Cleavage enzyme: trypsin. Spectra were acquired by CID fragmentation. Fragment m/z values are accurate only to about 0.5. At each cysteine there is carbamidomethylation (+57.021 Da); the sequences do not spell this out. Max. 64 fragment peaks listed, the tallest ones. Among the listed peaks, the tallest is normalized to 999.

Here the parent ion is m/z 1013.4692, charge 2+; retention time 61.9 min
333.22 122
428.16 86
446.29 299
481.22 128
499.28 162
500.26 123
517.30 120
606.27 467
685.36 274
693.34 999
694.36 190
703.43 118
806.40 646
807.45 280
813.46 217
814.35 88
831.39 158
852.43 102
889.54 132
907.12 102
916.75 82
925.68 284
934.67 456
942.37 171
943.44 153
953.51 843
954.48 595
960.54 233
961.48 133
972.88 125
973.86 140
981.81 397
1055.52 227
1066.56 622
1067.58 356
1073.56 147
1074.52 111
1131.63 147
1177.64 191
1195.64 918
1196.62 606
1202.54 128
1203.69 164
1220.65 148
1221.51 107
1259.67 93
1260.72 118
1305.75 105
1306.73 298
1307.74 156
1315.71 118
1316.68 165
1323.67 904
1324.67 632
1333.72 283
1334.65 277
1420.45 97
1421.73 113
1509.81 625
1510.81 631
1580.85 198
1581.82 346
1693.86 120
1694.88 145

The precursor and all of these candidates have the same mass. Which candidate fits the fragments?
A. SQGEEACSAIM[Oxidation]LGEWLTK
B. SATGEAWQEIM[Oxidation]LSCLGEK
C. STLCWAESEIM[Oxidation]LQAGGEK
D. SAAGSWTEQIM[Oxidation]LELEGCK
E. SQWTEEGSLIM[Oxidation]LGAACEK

B, SATGEAWQEIM[Oxidation]LSCLGEK. In terms of matched b and y ions, the counts are 1 for A, 21 for B, 5 for C, 3 for D and 1 for E.

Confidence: 0.99
Explained peaks: y3 333.22, b5-H2O 428.16, y4 or b5 446.29, b6-H2O 499.28, b6 517.30, y5 606.27, b7-H2O 685.36, y6 693.34, y6 M+1 694.36, b7 703.43, y7 806.40, y7 M+1 807.45, b8-H2O 813.46, b8 831.39, y16++ 934.67, b9-H2O 942.37, y8 953.51, y8 M+1 954.48, b9 960.54, b9 M+1 961.48, b10-H2O 1055.52, y9 1066.56, y9 M+1 1067.58, b10 1073.56, b10 M+1 1074.52, y10-H2O 1177.64, y10 1195.64, y10 M+1 1196.62, b11-H2O 1202.54, b11 1220.65, b11 M+1 1221.51, y11-H2O or a12 1305.75, b12-H2O 1315.71, b12-NH3 1316.68, y11 1323.67, y11 M+1 1324.67, b12 1333.72, b12 M+1 1334.65, y12 1509.81, y12 M+1 1510.81, y13 1580.85, b15 1693.86, b15 M+1 1694.88